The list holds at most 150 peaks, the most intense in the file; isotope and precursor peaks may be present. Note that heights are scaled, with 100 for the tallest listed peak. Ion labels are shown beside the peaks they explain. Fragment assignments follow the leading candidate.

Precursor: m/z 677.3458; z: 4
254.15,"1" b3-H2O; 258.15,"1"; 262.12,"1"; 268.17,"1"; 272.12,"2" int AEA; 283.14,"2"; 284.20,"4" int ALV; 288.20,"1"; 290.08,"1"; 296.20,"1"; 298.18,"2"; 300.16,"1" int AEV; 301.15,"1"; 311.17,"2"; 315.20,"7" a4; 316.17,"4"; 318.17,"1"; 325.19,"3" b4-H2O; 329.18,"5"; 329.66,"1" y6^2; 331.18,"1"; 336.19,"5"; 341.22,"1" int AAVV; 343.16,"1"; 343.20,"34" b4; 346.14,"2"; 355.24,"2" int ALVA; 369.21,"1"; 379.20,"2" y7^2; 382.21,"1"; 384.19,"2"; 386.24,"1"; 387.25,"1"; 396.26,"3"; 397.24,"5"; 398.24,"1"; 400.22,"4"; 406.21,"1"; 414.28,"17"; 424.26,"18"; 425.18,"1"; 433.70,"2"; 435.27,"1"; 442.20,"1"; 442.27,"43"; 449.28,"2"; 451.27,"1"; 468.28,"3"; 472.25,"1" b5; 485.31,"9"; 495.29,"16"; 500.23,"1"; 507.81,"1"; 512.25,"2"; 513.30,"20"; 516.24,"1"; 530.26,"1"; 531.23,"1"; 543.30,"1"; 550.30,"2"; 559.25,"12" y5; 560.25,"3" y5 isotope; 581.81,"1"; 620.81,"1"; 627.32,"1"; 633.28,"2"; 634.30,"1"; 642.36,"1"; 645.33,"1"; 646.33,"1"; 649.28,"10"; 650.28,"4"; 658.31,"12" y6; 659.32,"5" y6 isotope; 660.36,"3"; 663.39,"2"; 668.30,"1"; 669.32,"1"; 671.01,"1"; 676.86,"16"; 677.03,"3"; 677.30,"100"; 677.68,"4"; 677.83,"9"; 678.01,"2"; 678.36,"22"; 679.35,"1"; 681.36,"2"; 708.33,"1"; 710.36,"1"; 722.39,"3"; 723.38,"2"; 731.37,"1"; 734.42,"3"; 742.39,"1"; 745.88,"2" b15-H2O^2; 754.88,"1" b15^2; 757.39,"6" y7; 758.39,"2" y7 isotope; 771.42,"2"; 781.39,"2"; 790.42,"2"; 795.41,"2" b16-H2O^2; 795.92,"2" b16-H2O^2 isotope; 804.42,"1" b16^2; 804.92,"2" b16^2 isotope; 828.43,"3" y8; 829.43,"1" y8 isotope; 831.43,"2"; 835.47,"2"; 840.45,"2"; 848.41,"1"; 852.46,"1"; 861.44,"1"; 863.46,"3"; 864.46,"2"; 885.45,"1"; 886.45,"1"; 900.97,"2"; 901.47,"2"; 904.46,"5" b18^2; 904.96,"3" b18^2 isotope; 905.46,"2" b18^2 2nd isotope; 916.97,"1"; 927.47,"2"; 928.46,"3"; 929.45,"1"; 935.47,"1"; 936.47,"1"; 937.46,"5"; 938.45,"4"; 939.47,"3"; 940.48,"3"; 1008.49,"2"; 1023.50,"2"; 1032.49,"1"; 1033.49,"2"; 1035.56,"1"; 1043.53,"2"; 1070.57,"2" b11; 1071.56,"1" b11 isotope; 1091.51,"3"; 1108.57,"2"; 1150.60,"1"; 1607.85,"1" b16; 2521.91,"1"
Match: LGTAEVESALVAHETVAEAAVVGRPDD
Match probability: 0.65

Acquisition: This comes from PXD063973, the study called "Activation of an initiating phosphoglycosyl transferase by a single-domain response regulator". Taxon: Myxococcus xanthus DK 1622. Sample conditions: strain: DK1622 background; material: cells. The proteins had been digested by trypsin. Fragment spectra were generated by HCD and measured on Orbitrap Exploris 480.